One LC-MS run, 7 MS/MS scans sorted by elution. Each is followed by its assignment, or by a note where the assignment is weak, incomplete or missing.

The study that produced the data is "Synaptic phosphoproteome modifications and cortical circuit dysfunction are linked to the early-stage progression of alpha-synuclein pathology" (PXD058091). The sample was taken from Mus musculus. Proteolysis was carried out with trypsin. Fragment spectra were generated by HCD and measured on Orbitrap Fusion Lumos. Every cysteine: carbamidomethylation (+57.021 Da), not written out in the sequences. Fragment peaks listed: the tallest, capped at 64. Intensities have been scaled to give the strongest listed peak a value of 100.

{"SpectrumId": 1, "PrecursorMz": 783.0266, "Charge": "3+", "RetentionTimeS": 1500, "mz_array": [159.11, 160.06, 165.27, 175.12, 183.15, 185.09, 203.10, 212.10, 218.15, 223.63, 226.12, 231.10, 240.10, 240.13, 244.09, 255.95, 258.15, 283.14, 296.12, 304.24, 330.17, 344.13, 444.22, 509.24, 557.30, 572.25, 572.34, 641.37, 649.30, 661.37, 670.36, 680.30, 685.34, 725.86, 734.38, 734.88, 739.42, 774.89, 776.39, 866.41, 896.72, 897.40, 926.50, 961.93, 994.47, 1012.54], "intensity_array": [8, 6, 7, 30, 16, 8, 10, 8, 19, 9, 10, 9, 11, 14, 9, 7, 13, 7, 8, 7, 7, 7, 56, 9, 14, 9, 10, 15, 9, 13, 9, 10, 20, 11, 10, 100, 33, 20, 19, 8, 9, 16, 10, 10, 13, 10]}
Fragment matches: -
Matches: unidentified

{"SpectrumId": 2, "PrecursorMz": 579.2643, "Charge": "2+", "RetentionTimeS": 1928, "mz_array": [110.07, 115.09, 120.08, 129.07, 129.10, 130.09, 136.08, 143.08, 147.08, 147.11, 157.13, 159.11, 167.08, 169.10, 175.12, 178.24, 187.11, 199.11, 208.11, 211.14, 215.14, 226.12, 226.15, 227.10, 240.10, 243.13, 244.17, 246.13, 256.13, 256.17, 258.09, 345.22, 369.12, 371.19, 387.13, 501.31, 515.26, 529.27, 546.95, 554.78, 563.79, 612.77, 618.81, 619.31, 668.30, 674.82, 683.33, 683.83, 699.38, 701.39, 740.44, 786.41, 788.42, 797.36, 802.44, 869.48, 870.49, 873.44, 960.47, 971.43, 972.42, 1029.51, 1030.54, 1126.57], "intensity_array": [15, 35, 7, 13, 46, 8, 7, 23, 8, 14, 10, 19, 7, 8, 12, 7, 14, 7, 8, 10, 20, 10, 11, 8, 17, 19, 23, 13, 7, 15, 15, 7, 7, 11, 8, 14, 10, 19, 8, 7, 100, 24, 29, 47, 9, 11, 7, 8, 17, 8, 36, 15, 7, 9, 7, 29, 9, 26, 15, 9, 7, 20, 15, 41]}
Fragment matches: 175.12 y1 +R; 345.22 y3 +LG; 797.36 y7; 971.43 y9 +SS; 187.11 b2 +VS; 529.27 y5-98; 699.38 y7-98; 786.41 y8-98; 873.44 y9-98; 960.47 y10-98; 169.10 b2-18; 256.13 b3-18; 159.11 a2
Matches:
1. VSSSGLDS(ph)LGR	near certain
Monoisotopic mass: 1156.5125 Da; Backbone bonds with an ion: 4 of 10; Source protein: Liprin-alpha-3 (Ppfia3, P60469); Protein positions: 638-648; Order taken from the database: V1-S2, G5-S8, L9-G10

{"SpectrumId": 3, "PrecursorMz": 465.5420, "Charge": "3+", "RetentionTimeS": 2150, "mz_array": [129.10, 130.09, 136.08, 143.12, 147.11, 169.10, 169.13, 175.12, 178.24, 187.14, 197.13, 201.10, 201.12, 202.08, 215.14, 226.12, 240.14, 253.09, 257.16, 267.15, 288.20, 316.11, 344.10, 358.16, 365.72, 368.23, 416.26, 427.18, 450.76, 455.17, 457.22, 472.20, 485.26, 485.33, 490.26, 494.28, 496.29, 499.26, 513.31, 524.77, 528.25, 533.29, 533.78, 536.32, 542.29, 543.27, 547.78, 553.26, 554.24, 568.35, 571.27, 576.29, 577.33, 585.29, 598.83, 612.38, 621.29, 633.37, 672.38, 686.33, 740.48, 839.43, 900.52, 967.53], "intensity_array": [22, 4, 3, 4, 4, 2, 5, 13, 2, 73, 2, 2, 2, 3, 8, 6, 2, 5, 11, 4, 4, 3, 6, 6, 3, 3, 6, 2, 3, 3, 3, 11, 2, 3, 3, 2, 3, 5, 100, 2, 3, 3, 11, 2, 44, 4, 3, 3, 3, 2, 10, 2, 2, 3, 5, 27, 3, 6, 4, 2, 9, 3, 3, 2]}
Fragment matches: -
Matches: none found

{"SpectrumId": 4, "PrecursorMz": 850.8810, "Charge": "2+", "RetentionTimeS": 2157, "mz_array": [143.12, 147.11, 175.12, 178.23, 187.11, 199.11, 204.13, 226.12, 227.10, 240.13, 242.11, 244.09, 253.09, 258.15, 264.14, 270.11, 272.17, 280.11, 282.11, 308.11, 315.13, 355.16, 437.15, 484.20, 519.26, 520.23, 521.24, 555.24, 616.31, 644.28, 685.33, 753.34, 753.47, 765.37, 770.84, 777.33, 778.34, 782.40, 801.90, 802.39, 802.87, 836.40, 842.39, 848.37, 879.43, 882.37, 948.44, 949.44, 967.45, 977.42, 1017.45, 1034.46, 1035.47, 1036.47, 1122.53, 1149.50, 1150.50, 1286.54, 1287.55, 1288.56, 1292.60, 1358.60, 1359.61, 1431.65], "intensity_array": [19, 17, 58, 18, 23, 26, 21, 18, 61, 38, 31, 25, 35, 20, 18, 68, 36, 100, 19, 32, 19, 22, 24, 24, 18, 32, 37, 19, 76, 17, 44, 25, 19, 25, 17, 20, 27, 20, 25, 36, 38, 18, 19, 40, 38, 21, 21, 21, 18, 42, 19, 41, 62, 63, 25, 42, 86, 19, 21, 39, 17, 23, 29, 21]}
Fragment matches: -
Matches: unknown

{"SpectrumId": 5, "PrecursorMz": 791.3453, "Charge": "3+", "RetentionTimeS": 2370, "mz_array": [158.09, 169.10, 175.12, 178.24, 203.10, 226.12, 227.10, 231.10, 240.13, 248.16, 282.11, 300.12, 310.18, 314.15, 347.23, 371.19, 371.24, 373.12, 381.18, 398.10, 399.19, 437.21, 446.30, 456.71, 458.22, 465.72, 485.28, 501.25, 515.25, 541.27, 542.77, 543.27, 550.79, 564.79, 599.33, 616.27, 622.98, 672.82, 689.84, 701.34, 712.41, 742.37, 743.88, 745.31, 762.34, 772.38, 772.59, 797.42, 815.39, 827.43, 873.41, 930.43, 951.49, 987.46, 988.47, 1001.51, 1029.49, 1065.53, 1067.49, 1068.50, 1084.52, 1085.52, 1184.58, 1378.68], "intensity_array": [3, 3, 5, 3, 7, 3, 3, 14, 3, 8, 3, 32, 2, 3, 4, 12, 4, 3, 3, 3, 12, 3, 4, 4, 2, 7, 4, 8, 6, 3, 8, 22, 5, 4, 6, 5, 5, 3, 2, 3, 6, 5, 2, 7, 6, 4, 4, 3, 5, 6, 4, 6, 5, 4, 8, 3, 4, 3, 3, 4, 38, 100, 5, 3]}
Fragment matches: -
Matches: no reliable match

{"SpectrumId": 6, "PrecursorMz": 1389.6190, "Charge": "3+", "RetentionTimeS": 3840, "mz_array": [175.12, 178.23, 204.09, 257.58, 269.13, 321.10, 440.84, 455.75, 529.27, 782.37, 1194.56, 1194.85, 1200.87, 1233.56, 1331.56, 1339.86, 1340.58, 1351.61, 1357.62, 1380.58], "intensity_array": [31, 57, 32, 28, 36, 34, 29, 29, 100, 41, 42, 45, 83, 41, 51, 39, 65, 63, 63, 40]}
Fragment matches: -
Matches: no reliable match

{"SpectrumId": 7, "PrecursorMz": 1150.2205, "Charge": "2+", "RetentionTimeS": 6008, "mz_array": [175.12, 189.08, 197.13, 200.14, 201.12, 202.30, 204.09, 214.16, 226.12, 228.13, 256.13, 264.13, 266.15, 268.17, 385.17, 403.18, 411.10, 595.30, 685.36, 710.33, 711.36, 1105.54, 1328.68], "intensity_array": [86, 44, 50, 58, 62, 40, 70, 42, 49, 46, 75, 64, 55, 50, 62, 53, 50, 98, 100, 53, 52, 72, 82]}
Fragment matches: -
Matches: none found